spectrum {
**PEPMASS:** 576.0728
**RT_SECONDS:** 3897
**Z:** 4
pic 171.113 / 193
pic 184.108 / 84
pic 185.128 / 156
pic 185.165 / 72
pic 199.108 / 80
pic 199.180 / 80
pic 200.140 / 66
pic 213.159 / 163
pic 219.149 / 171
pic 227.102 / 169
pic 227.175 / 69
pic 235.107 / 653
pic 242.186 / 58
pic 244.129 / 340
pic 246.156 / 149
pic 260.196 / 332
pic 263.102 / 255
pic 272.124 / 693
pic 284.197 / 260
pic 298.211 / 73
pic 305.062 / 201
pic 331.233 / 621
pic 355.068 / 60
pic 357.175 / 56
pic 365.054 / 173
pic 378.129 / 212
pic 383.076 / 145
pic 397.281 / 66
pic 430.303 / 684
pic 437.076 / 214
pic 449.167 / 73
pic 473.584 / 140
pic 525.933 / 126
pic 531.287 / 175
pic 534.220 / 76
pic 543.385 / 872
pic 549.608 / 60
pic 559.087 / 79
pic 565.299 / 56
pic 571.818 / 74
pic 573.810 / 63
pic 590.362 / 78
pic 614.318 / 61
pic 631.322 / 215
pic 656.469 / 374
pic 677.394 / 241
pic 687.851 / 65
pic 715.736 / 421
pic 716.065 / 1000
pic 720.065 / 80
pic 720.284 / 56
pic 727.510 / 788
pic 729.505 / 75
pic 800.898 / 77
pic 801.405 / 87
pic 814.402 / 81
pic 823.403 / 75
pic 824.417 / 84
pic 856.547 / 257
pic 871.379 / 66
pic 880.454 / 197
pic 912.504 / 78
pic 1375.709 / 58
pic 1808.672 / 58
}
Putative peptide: (cam)-VDFDADKLKENLEALLVALK
Confidence in the match: moderate
Lower-ranked matches: VD(cam)FDADKLKENLEALLVALK - very weak
Precursor neutral mass: 2300.262 Da
Ions assigned (best match): 171.11 VA internal; 185.13 AL internal; 185.17 LV-CO internal; 199.18 LL-CO internal; 213.16 LV internal; 227.18 LL internal; 235.11 DF-CO internal; 242.19 y2-H2O; 244.13 a2; 260.20 y2; 263.10 DF internal; 272.12 b2; 284.20 LVA internal; 298.21 ALL internal; 331.23 y3; 357.18 ENL internal; 378.13 DFD internal; 397.28 ALLV internal; 430.30 y4; 449.17 DFDA internal; 534.22 b4; 543.39 y5; 571.82 precursor-NH3++++; 656.47 y6; 677.39 y18+++; 715.74 y19+++; 716.07 y19+++ isotope; 720.28 b6; 727.51 y7; 814.40 b14-H2O++; 823.40 b14++; 856.55 y8

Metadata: Conditions of this sample: method: data-dependent acquisition. Cleaved with trypsin. Tandem mass spectra were obtained by HCD.